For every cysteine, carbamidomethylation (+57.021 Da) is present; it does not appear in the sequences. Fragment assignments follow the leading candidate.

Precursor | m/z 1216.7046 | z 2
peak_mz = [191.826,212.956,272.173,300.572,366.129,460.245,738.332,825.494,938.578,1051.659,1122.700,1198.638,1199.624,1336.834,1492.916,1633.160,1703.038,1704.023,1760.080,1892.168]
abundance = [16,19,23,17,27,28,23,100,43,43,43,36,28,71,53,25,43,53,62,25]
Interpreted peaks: y7 825.49 | y12 1336.83 | y17 1760.08 | y14 1492.92 | y8 938.58 | y9 1051.66 | y10 1122.70
Putative peptide: LNVNTMGPIGVTLALLPLLQQAR (high)
Modified residues: none
Chemical formula: C109H190N30O30S
Calculated monoisotopic mass: 2431.3985 Da
Precursor mass error: -1.6 ppm
Share of listed intensity explained: 53%
Backbone bonds with an ion: 7 of 22
Protein: Retinol dehydrogenase 5 (RDH5, Q92781)
Residues: 133-155
Taxon: Homo sapiens
Observed mass: 2431.395 Da
Residues whose order the peaks leave open: L1-M6, G7-I9, G10-V11, T12-L13, P17-R23

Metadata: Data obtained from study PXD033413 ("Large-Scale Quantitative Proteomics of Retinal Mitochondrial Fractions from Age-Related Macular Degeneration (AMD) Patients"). Species of origin: Homo sapiens. Experimental condition: material: retinal pigment epithelium, organelle-enriched fraction; clinical group: early AMD (Minnesota Grading System stage 2). Enzyme used for proteolysis: trypsin. Which instrument? Orbitrap Fusion Lumos.